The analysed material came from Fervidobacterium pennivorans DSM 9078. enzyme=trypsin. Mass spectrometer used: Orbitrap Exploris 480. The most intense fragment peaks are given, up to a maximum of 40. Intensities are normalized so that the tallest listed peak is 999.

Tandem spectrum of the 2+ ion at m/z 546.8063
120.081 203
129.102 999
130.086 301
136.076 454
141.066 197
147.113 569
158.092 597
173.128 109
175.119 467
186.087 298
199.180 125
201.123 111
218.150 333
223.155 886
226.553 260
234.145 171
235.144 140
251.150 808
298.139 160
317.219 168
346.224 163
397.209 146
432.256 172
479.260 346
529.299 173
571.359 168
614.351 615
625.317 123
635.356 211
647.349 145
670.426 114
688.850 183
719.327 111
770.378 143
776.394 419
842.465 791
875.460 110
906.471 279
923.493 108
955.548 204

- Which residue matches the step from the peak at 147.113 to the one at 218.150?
  The spacing of 71.037 matches alanine (A), whose residue mass is 71.037.

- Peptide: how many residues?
  10 residues long.

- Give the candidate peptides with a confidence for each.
  HLLDPAEVAK - 0.99

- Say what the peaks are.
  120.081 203 ?
129.102 999 y1-H2O
130.086 301 y1-NH3
136.076 454 ?
141.066 197 ?
147.113 569 y1
158.092 597 ?
173.128 109 ?
175.119 467 ?
186.087 298 ?
199.180 125 ?
201.123 111 y2-NH3
218.150 333 y2
223.155 886 a2
226.553 260 ?
234.145 171 ?
235.144 140 ?
251.150 808 b2
298.139 160 internal PAE
317.219 168 y3
346.224 163 b3-H2O
397.209 146 internal LDPA
432.256 172 ?
479.260 346 b4
529.299 173 ?
571.359 168 ?
614.351 615 y6
625.317 123 ?
635.356 211 ?
647.349 145 b6
670.426 114 ?
688.850 183 ?
719.327 111 ?
770.378 143 ?
776.394 419 b7
842.465 791 y8
875.460 110 b8
906.471 279 ?
923.493 108 ?
955.548 204 y9

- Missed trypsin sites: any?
  The peptide contains none.